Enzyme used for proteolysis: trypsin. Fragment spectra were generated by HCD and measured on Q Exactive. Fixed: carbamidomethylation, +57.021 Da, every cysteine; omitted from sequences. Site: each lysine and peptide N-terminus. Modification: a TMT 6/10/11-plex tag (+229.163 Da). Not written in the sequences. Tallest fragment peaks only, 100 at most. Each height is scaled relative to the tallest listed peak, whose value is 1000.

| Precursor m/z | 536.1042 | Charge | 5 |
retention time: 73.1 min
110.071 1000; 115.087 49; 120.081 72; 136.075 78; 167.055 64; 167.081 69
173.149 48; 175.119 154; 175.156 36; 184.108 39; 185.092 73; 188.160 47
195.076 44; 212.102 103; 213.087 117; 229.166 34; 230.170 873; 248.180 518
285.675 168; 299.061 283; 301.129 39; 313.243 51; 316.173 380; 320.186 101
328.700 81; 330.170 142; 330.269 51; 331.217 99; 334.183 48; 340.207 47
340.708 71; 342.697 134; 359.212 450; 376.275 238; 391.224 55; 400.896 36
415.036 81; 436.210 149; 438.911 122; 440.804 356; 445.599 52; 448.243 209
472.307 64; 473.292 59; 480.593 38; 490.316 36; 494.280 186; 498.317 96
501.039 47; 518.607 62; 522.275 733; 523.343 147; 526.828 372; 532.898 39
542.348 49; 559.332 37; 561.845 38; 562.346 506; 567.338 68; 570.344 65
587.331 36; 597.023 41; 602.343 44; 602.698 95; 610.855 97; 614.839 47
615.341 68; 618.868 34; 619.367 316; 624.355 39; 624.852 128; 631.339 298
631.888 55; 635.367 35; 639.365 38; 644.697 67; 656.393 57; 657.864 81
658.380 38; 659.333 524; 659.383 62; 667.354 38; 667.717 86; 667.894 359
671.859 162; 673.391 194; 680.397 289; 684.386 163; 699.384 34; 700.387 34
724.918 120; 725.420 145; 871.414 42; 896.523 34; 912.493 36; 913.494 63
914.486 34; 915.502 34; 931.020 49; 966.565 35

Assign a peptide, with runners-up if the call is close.
EYHPDKNPNAGDKFK
ID confidence: confident, 99%

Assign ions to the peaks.
y1 (376.275) | y2 (523.343) | y3(2+) (440.804) | y4(2+) (498.317) | y5(2+) (526.828) | y6(2+) (562.346) | y7(2+) (619.367) | y8(2+) (667.894) | y8(3+) (445.599) | y9(2+) (724.918) | y10(3+) (602.698) | y12(3+) (673.391) | b1 (359.212) | b2 (522.275) | b3 (659.333) | b3(2+) (330.170) | b5 (871.414) | b5(2+) (436.210) | b6(2+) (614.839) | b7(2+) (671.859) | b7(3+) (448.243) | b8(3+) (480.593) | b9(3+) (518.607) | y7-17(2+) (610.855) | y8-17(2+) (659.383) | a1 (331.217) | a2 (494.280) | a3 (631.339) | int NP-28 (184.108) | int PD-28 (185.092) | int NP (212.102) | int PD (213.087) | int YH (301.129) | int KN (472.307) | int DK (473.292) | int PDK (570.344) | int DKN (587.331) | int PDKN (684.386) | imm(H) (110.071) | imm(F) (120.081) | imm(Y) (136.075) | cleaved tag (230.170) | b6(2+) iso1 (615.341) | y9(2+) iso1 (725.420)

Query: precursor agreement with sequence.
Since the calculated m/z is 536.1041, the error works out to +0.1 ppm.